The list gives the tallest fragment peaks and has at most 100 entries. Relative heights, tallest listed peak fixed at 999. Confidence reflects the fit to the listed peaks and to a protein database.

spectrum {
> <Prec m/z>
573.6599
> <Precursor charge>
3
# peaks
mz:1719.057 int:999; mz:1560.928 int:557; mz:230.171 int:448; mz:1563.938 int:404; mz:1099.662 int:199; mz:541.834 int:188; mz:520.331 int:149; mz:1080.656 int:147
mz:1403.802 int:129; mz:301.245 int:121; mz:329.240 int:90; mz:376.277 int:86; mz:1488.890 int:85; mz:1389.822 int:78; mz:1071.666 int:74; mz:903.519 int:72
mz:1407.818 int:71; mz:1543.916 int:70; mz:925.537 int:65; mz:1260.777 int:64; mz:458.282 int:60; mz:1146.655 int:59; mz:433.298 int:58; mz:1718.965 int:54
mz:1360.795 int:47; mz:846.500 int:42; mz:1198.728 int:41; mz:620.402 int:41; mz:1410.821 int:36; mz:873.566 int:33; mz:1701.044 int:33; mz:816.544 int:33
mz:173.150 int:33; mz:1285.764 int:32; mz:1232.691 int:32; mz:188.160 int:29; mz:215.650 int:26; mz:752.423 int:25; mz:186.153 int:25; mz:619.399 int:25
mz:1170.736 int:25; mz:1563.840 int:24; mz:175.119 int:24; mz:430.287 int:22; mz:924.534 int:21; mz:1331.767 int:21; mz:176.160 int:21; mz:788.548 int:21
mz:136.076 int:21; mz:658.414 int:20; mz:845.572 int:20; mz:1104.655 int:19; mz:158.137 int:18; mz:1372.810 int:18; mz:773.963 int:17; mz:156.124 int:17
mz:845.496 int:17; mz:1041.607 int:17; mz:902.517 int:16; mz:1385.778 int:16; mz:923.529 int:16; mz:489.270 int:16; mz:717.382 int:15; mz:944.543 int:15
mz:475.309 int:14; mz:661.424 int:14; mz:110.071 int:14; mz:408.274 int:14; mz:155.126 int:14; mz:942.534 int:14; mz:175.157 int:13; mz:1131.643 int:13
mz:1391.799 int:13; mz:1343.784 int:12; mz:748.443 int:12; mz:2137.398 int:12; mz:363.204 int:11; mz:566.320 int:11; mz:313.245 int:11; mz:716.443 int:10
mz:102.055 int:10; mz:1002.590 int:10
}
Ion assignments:
* 175.119 = y(1) +R
* 903.519 = y(5)
* 1002.590 = y(6) +V
* 1131.643 = y(7) +E
* 566.320 = y(7)++
* 489.270 = b(2) +(+229.16)-MQ
* 717.382 = b(4) +VE
* 1718.965 = p
* 102.055 = Imm-E
* 230.171 = intact tag
Call: (+229.16)-MQVEVEK(+229.16)QNR
Match confidence: probable, 90%
Runners-up: n/a
Mods: a TMT 6/10/11-plex tag on the N-terminus and a TMT 6/10/11-plex tag on K7
Molecular formula: C67[13C]8H129N19[15N]2O22S
Cleavages seen: 5 of 9

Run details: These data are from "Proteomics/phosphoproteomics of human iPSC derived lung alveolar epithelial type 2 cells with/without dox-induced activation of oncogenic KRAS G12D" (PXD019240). Biological source: Homo sapiens. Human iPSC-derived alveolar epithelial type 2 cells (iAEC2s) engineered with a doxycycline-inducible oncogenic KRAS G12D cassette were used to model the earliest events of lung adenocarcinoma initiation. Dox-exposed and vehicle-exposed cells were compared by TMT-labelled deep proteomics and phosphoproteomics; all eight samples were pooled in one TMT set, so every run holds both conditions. The sample: strain: iPSC line with NKX2-1 GFP and SFTPC tdTomato reporters; material: iPSC-derived alveolar epithelial type 2 cells; genotype: doxycycline-inducible KRAS G12D in AAVS1; extract: whole proteome; tmt mix: doxycycline vs vehicle. Digestion: trypsin. Instrument of acquisition: Q Exactive HF-X. Fragments with a clear isotope pattern were recalculated as singly charged ions.